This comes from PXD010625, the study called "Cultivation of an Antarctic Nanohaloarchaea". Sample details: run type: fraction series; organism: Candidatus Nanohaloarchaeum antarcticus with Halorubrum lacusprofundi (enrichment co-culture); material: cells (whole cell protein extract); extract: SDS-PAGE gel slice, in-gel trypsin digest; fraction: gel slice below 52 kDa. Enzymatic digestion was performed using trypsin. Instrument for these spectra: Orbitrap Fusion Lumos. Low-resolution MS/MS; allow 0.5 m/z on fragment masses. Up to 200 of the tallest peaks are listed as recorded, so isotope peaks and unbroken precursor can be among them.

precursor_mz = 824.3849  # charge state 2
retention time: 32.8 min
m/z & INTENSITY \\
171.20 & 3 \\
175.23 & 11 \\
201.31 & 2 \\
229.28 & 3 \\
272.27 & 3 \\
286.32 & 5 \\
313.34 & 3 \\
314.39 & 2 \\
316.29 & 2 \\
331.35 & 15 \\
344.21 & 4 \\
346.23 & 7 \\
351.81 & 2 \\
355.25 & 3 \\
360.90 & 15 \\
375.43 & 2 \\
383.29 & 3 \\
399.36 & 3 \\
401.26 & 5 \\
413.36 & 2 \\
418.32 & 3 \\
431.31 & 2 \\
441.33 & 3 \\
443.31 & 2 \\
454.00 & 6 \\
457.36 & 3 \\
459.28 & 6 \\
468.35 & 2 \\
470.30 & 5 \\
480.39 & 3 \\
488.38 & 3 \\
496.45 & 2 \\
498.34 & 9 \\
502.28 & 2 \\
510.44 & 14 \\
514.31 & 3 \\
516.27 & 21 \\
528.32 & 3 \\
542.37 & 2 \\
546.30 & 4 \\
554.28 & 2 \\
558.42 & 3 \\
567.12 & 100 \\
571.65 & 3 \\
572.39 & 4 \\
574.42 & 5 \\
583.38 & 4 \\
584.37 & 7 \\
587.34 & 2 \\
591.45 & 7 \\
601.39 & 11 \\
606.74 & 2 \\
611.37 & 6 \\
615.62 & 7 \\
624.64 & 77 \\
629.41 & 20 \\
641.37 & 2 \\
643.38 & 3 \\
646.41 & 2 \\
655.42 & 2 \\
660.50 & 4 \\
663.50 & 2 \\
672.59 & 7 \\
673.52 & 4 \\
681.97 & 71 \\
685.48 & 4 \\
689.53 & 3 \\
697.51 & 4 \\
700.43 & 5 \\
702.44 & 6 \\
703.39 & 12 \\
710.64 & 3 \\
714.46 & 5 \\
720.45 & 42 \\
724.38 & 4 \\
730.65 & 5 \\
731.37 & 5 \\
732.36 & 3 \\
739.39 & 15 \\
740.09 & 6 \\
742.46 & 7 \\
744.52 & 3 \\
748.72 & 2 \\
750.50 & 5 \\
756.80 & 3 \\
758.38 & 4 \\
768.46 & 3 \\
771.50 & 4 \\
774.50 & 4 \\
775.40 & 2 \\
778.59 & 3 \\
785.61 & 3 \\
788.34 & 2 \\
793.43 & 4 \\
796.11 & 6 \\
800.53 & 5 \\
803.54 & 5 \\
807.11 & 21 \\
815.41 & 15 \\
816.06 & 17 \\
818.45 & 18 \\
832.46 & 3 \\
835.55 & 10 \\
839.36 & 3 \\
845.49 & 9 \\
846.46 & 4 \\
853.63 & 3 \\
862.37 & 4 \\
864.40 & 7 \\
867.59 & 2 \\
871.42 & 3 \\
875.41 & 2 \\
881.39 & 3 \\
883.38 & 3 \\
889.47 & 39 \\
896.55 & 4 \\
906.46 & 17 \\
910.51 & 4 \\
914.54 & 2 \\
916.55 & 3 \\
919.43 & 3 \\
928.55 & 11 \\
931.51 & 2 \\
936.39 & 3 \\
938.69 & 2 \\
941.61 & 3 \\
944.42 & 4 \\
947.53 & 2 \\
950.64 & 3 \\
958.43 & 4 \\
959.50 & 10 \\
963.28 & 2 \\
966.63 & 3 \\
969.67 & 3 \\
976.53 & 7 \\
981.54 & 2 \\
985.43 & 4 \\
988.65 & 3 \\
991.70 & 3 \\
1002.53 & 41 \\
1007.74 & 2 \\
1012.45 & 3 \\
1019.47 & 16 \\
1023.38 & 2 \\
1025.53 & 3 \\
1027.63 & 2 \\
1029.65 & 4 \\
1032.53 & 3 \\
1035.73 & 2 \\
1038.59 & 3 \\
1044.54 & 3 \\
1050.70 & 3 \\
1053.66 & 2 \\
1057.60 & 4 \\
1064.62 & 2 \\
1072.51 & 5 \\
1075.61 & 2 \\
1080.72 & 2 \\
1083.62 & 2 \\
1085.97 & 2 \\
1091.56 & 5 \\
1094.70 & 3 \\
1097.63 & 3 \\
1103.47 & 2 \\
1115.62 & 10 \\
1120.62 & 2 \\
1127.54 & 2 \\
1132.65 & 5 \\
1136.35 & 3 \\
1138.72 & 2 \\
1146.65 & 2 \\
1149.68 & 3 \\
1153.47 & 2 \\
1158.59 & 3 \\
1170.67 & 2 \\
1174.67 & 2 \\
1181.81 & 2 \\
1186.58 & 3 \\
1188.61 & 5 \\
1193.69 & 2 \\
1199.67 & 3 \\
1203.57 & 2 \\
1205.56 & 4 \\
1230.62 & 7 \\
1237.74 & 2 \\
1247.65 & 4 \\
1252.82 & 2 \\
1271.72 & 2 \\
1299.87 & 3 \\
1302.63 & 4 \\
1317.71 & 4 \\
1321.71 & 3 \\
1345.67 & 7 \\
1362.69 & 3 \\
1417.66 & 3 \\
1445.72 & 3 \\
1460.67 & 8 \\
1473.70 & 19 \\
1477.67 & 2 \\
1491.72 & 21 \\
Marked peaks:
y1 +R 175.23
y2 +R 331.35
y4 +ME 591.45
y5 +E 720.45
y6 +D 835.55
y7 +A 906.46
y8 +L 1019.47
y8^2+ 510.44
y9 +I 1132.65
y9^2+ 567.12
y10^2+ +D 624.64
y11 +D 1362.69
y11^2+ 681.97
y12^2+ +D 739.39
b2 +GL 171.20
b3 +D 286.32
b4 +D 401.26
b5 +D 516.27
b6 +I 629.41
b7 +L 742.46
b9 +AD 928.55
b10 +E 1057.60
b11 +M 1188.61
b12 +E 1317.71
b13 +R 1473.70
y2-18 313.34
y3-17 443.31
y4-17 574.42
y5-18 702.44
y5-17 703.39
y6-17 818.45
y7-17 889.47
y8-17 1002.53
y9-17 1115.62
y11-17 1345.67
b4-18 383.29
b5-18 498.34
b6-18 611.37
b9-18 910.51
a6 601.39
parent-18^2+ 815.41
Possible identities:
* GLDDDILADEMERR (confidence 0.99)
Molecular formula: C66H110N20O27S | Explained intensity: 54%